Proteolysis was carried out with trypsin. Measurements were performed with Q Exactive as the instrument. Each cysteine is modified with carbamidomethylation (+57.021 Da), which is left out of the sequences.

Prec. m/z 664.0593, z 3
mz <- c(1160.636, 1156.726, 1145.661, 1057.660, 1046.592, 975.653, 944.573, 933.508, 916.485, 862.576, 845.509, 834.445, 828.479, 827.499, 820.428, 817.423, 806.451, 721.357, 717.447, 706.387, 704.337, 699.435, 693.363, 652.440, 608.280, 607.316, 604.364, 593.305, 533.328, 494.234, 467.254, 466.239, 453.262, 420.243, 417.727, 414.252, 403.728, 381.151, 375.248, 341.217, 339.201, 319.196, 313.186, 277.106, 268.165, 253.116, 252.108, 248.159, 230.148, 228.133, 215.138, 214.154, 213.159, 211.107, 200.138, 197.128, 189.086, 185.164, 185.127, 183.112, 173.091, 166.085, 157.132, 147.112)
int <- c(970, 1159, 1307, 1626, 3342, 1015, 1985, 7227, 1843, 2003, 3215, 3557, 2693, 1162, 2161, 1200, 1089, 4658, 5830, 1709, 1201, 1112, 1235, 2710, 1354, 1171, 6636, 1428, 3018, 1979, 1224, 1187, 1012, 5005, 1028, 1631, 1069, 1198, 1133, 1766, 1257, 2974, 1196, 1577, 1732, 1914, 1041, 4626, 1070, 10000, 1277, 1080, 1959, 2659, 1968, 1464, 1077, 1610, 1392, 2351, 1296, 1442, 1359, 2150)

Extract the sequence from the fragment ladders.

In neutral form, the 3+ precursor at m/z 664.0593 has a mass of 1989.156 Da.

y series read C-terminus first; origin at water plus a proton (19.018):
y1 147.112: +128.094 = K
y2 248.159: +101.047 = T
y3 319.196: +71.037 = A
y4 420.243: +101.047 = T
y5 533.328: +113.085 = L/I
y6 604.364: +71.036 = A
y7 717.447: +113.083 = L/I
y8 845.509: +128.062 = Q
y9 944.573: +99.064 = V
y10 1057.660: +113.087 = L/I
y11 1156.726: +99.066 = V
Interval from the last y ion to the full peptide (MH+): 833.44 = an open gap

We read the b series from the N-terminus, starting from a proton (1.007):
b2 228.133: +227.126 = possibly A + R, or L/I + N, or Q + V
b3 341.217: +113.084 = L/I
b? 721.357: +380.140 = an open gap
b? 834.445: +113.088 = L/I
b? 933.508: +99.063 = V
b? 1046.592: +113.084 = L/I
b? 1145.661: +99.069 = V

What the steps support is (227.126 Da)L(380.140 Da)LVLVQLALTATK; they leave the rest open. Read L as L or I.

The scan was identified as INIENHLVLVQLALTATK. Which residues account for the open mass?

Gap 227.126 -> IN (227.127)
Gap 380.140 -> ENH (380.144)
Whole peptide: calculated 1989.162 Da, measured 1989.156.

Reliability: 98%
Assigned peaks: 147.112: y1, 157.132: internal-LA-CO, 173.091: internal-TA, 185.127: internal-LA, 185.164: internal-LV-CO, 197.128: internal-LT-H2O, 200.138: a2, 211.107: b2-NH3, 213.159: internal-LV, 215.138: internal-LT, 228.133: b2, 230.148: y2-H2O, 248.159: y2, 252.108: internal-NH, 313.186: internal-QLA, 319.196: y3, 341.217: b3, 381.151: internal-ENH, 414.252: y8-H2O^2+, 417.727: b7^2+, 420.243: y4, 467.254: b8^2+, 494.234: internal-IENH, 533.328: y5, 604.364: y6, 693.363: a6, 699.435: y7-H2O, 704.337: b6-NH3, 717.447: y7, 721.357: b6, 806.451: a7, 817.423: b7-NH3, 827.499: y8-H2O, 828.479: y8-NH3, 834.445: b7, 845.509: y8, 916.485: b8-NH3, 933.508: b8, 944.573: y9, 1046.592: b9, 1057.660: y10, 1145.661: b10, 1156.726: y11